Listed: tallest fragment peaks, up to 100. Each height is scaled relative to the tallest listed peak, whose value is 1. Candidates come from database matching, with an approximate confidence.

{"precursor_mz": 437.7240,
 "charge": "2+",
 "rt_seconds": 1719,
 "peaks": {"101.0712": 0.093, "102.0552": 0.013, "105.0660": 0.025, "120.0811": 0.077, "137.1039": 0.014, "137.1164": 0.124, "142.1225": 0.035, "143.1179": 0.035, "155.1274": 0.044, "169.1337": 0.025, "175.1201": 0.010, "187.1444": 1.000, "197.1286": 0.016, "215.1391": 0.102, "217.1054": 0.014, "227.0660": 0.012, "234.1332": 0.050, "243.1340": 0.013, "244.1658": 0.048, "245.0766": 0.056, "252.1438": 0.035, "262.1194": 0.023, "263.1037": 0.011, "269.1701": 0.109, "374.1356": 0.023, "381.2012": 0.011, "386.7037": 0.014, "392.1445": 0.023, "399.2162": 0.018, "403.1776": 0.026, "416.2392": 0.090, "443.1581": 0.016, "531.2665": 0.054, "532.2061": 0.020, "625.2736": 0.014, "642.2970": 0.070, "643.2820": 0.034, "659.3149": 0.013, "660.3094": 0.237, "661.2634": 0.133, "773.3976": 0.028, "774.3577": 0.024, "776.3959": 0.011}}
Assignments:
m/z 155.1274: y1 +K(+8.01)
m/z 269.1701: y2 +N
m/z 416.2392: y3 +F
m/z 531.2665: y4 +D
m/z 660.3094: y5 +E
m/z 773.3976: y6 +I
m/z 215.1391: b2 +TI
m/z 137.1164: y1-H2O
m/z 252.1438: y2-NH3
m/z 399.2162: y3-NH3
m/z 642.2970: y5-H2O
m/z 643.2820: y5-NH3
m/z 197.1286: b2-H2O
m/z 187.1444: a2
m/z 227.0660: ED-H2O internal
m/z 243.1340: IE internal
m/z 245.0766: ED internal
m/z 262.1194: FN internal
m/z 263.1037: DF internal
m/z 374.1356: EDF-H2O internal
m/z 392.1445: EDF internal
m/z 102.0552: Imm-E
m/z 120.0811: Imm-F
Suggested sequence: TIEDFNK(+8.01)
ID confidence: 0.99
Mods: a heavy SILAC label on K7
Calculated monoisotopic mass: 873.4323 Da
Precursor error: +1.3 ppm
Cleavages seen: 6 of 6
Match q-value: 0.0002
From protein: PHD finger protein 23 (PHF23, Q9BUL5)
Position in protein: 30-36
Protein's organism: Homo sapiens
Observed mass: 873.433 Da

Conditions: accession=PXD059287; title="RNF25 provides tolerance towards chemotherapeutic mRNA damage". The sample comes from Homo sapiens. Sample conditions: strain: HAP1; material: cells; dose: 5 µM; time: 4 hours; extract: diGly (ubiquitin remnant) peptide enrichment. Cleavage enzyme: trypsin. Mass spectrometer: Q Exactive Plus. Fragmentation method: HCD.